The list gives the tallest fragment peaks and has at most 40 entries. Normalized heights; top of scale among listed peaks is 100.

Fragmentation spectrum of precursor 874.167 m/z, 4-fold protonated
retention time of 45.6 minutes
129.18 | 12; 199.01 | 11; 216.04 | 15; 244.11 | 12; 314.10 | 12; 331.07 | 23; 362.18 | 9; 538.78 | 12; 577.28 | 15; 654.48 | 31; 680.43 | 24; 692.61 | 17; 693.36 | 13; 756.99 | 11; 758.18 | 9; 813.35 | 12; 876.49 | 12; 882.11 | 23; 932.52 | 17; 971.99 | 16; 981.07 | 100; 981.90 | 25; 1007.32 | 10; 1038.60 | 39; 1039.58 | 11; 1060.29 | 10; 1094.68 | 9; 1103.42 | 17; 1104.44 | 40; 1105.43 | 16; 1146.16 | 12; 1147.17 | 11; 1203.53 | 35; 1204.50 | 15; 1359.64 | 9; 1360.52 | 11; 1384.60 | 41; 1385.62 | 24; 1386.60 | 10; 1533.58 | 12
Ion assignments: y3 +SQK 362.18; y10 1103.42; y13 +PPS 1384.60; y14^2 +K 756.99; y16^2 +YS 882.11; y17^2 +T 932.52; y18^2 +P 981.07; y18^3 654.48; y19^2 +D 1038.60; y21^2 +SQ 1146.16; b8 813.35; b11 +SGF 1104.44; b12 +V 1203.53; b15 +SQD 1533.58; y18-H2O^2 971.99; y19^3 or y13^2 692.61; b11 iso1 1105.43; b12 iso1 1204.50; y13 iso1 1385.62
Putative peptide: LSSVSSHDSGFVSQDPTYSKPPSPMPSDITSQK, 90%
PTMs: none | Theoretical neutral mass: 3492.6355 Da | Matched intensity: 64% | Bonds covered: 11 of 32 | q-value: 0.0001 | Protein: Protein MTSS 2 (Mtss2, Q6P9S0) | Location: 283-315 | Order not fixed by the main ion series: L1-D8, S9-F11, S13-Q14, Y18-S19, P21-S23, P24-T30, S31-K33

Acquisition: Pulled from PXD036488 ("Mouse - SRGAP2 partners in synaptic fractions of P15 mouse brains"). The specimen is from Mus musculus. Recorded for this sample: strain: Swiss; material: brain synaptic membrane fraction; time: postnatal day 15; extract: co-immunoprecipitation, on-bead tryptic digest. Proteins were cut into peptides with trypsin. Spectra from Orbitrap Fusion, fragmentation method HCD. Low-resolution MS/MS; allow 0.5 m/z on fragment masses.